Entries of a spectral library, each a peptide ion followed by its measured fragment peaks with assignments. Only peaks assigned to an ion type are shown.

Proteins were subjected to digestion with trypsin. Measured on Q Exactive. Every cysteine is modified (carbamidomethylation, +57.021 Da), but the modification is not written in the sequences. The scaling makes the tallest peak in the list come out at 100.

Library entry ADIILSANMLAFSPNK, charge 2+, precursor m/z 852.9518
104.053 7 M immonium
120.081 36 F immonium
129.102 22 y1-H2O
147.112 6 y1
159.076 6 a2
185.091 7 internal SP
187.071 15 b2
199.180 21 internal II-CO
201.123 10 internal LS
212.102 17 internal PN
227.174 19 internal II
246.090 4 internal NM
261.157 7 y2
272.160 6 a3
300.154 100 b3
341.181 7 y3-NH3
358.207 75 y3
385.243 6 a4
413.238 25 b4
445.238 52 y4
592.305 12 y5
663.346 16 y6
1179.572 22 y11
1292.655 20 y12
Certainty: 99%

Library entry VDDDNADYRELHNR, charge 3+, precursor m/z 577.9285
136.076 10 Y immonium
175.120 11 y1
187.108 8 a2
215.103 6 b2
231.062 2 internal DD
289.161 3 y2
485.256 3 y7-H2O^2
506.239 19 internal ADYR
539.311 4 y4
551.774 3 y8^2
635.802 5 y10-NH3^2
668.354 5 y5
750.825 3 y12-NH3^2
970.495 7 y7-NH3
987.513 100 y7
1287.622 47 y10
1385.624 10 y11-NH3
1402.649 12 y11
1517.671 65 y12
1615.688 12 y13-NH3
1632.703 82 y13
Certainty: 99%